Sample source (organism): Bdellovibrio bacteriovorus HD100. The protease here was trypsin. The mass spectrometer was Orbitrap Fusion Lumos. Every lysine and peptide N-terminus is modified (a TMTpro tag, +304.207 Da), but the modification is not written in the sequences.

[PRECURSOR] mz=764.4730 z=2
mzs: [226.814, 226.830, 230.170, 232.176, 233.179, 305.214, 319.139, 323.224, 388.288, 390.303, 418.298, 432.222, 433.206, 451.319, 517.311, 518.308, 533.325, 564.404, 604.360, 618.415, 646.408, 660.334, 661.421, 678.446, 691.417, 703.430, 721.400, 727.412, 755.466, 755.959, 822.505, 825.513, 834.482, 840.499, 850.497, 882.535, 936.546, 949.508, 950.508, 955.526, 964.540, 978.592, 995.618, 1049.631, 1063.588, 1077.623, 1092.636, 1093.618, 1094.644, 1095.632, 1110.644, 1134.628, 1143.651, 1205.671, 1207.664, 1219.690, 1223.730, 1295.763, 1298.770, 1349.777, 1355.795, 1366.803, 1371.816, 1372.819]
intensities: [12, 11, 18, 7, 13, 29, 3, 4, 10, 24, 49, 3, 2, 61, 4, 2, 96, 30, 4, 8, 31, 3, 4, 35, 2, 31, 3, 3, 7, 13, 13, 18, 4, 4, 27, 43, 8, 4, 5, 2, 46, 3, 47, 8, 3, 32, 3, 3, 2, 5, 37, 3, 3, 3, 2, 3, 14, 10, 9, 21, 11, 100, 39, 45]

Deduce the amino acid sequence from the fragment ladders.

For the precursor at m/z 764.4730 in charge state 2+, the neutral mass is 1526.931 Da.

y series, read from the C-terminus, beginning at water plus a proton (19.018):
y1 451.319: +432.301 = K(+304.21)
y2 564.404: +113.085 = L/I
y3 678.446: +114.042 = N
y4 825.513: +147.067 = F
y5 882.535: +57.022 = G
y6 995.618: +113.083 = L/I
y7 1110.644: +115.026 = D
Final y -> MH+: 417.29 = L/I with the terminal +304.21

Here is the b series, read from the N-terminus and starting from a proton (1.007):
b1 418.298: +417.291 = L/I with the terminal +304.21
b2 533.325: +115.027 = D
b3 646.408: +113.083 = L/I
b4 703.430: +57.022 = G
b5 850.497: +147.067 = F
b6 964.540: +114.043 = N
b7 1077.623: +113.083 = L/I
From the last b ion up to MH+ less water: 432.31 = K(+304.21)

Record: peptide IDLGFNLK, matched; mass 1526.932 Da, calculated. Note that the steps do not separate L from I.

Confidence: confident
Peak assignments: [(305.214, "cleaved tag"), (319.139, "int. GFN"), (390.303, "a1"), (418.298, "b1"), (432.222, "int. LGFN"), (433.206, "int. DLGF"), (451.319, "y1"), (533.325, "b2"), (564.404, "y2"), (618.415, "a3"), (646.408, "b3"), (661.421, "y3-NH3"), (678.446, "y3"), (703.430, "b4"), (755.466, "prec-H2O^2"), (755.959, "prec-NH3^2"), (822.505, "a5"), (825.513, "y4"), (850.497, "b5"), (882.535, "y5"), (936.546, "a6"), (964.540, "b6"), (978.592, "y6-NH3"), (995.618, "y6"), (1049.631, "a7"), (1077.623, "b7"), (1092.636, "y7-H2O"), (1093.618, "y7-NH3"), (1110.644, "y7")]